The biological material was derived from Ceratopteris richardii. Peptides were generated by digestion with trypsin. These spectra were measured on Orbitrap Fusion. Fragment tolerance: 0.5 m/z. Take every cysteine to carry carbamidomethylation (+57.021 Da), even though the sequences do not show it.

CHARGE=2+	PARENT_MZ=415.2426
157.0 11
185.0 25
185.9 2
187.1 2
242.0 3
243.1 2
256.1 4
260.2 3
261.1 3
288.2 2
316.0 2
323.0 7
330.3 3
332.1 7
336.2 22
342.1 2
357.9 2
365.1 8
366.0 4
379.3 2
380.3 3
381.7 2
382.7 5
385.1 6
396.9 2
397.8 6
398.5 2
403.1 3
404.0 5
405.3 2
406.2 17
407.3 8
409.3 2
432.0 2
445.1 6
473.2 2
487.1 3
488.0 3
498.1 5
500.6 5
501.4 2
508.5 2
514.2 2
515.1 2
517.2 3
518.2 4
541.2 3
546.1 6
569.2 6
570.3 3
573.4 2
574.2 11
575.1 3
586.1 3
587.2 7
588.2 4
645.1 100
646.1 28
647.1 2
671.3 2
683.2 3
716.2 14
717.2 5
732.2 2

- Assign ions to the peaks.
    261.1 y2 +NK
  332.1 y3 +A
  445.1 y4 +I
  574.2 y5 +E
  645.1 y6 +A
  716.2 y7 +A
  185.0 b2 +LA
  256.1 b3 +A
  385.1 b4 +E
  498.1 b5 +I
  569.2 b6 +A
  683.2 b7 +N
  157.0 a2
  541.2 a6
  406.2 precursor-H2O(2+)
  570.3 b6 isotope
  575.1 y5 isotope
  646.1 y6 isotope
  717.2 y7 isotope

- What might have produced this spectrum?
  1. LAAEIANK (99%)

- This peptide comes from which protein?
  ERBB-3 BINDING PROTEIN 1 (KP509_06G082300, A0A8T2UPR5), residues 26 to 33.

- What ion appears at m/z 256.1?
  You are looking at b3 at m/z 256.1, which corresponds to the first 3 residues (LAA), charge 1+.

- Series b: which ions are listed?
  b2, b3, b4, b5, b6 and b7.

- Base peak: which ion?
  You are looking at y6 at m/z 645.1, which corresponds to the last 6 residues (AEIANK), charge 1+.